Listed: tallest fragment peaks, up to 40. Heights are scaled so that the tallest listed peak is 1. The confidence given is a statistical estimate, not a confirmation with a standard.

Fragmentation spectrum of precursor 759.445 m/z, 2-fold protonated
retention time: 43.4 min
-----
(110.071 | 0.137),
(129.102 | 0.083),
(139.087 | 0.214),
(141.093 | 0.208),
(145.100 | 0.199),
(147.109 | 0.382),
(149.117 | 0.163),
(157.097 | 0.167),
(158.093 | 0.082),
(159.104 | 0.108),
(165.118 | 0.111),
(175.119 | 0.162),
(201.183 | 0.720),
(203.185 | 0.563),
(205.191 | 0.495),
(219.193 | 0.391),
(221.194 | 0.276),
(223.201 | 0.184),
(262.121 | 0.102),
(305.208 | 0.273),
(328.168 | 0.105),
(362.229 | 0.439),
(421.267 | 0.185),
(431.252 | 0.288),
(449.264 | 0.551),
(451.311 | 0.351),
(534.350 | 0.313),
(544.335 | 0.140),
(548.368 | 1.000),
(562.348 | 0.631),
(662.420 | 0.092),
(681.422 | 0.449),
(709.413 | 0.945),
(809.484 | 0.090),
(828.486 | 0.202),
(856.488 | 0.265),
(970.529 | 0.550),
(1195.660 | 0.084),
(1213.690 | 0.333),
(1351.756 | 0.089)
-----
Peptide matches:
1. (itraq8)-GSLFFNPK(itraq8) (secure, 99%)
Modified residues: an iTRAQ 8-plex tag on the N-terminus and an iTRAQ 8-plex tag on K8
Chemical formula: C58[13C]14H112N16[15N]2O17
Theoretical neutral mass: 1516.8863 Da
Share of listed intensity explained: 56%
Backbone bonds with an ion: 7 of 7
Measured neutral mass: 1516.875 Da
Residues the ladder does not order: none
Peak identities:
-----
(110.071 | 0.137) = unknown,
(129.102 | 0.083) = unknown,
(139.087 | 0.214) = unknown,
(141.093 | 0.208) = unknown,
(145.100 | 0.199) = unknown,
(147.109 | 0.382) = unknown,
(149.117 | 0.163) = unknown,
(157.097 | 0.167) = unknown,
(158.093 | 0.082) = unknown,
(159.104 | 0.108) = unknown,
(165.118 | 0.111) = unknown,
(175.119 | 0.162) = unknown,
(201.183 | 0.720) = unknown,
(203.185 | 0.563) = unknown,
(205.191 | 0.495) = unknown,
(219.193 | 0.391) = unknown,
(221.194 | 0.276) = unknown,
(223.201 | 0.184) = unknown,
(262.121 | 0.102) = unknown,
(305.208 | 0.273) = intact tag,
(328.168 | 0.105) = unknown,
(362.229 | 0.439) = b1,
(421.267 | 0.185) = a2,
(431.252 | 0.288) = b2-H2O,
(449.264 | 0.551) = b2,
(451.311 | 0.351) = y1,
(534.350 | 0.313) = a3,
(544.335 | 0.140) = b3-H2O,
(548.368 | 1.000) = y2,
(562.348 | 0.631) = b3,
(662.420 | 0.092) = y3,
(681.422 | 0.449) = a4,
(709.413 | 0.945) = b4,
(809.484 | 0.090) = y4,
(828.486 | 0.202) = a5,
(856.488 | 0.265) = b5,
(970.529 | 0.550) = b6,
(1195.660 | 0.084) = unknown,
(1213.690 | 0.333) = unknown,
(1351.756 | 0.089) = unknown
-----

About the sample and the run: The sample material stems from Capra hircus. Recorded for this sample: strain: Anhui white goat; material: ovary; itraq mix: prepubertal and pubertal ovaries. Proteolysis was carried out with trypsin. Acquired on Q Exactive HF.